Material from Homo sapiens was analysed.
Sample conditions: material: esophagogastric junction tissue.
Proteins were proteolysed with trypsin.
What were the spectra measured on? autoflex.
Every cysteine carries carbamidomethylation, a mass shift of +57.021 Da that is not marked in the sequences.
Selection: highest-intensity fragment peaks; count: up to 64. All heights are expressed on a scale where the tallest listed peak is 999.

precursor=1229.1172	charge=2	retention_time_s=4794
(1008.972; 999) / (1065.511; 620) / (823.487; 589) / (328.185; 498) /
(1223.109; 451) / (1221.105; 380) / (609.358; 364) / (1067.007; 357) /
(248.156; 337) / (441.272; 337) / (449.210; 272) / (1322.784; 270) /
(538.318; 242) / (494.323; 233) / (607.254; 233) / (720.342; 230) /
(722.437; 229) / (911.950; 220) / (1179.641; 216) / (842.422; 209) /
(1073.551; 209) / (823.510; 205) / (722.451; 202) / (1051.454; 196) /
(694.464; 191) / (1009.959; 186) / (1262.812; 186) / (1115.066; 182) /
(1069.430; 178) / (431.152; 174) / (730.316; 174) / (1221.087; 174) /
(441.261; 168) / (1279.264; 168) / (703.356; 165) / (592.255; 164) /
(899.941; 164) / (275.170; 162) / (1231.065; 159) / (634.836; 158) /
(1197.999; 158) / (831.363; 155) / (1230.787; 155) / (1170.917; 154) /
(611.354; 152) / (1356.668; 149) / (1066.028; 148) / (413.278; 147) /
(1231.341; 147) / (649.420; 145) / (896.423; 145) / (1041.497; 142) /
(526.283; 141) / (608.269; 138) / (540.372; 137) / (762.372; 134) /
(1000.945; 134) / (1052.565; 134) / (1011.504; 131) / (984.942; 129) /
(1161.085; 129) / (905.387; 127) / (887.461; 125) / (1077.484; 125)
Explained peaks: 248.156 (y2+ +TK) | 607.254 (y5+ +DDE) | 720.342 (y6+ +I) | 1008.972 (y17++) | 1065.511 (y18++ +L) | 1115.066 (y19++ +V) | 328.185 (b3+ +VEV) | 441.272 (b4+ +L) | 538.318 (b5+ +P) | 609.358 (b6+ +A) | 722.451 (b7+ +L) | 823.487 (b8+ +T) | 1052.565 (b10+ +DN)
Peptide call: VEVLPALTDNYM[Oxidation]YLVIDDETK
Assignment confidence: confident, 99%
Close rivals: n/a
Error: +6.7 ppm
Matched intensity: 35%
Cleavages seen: 11 of 20
Measured neutral mass: 2456.220 Da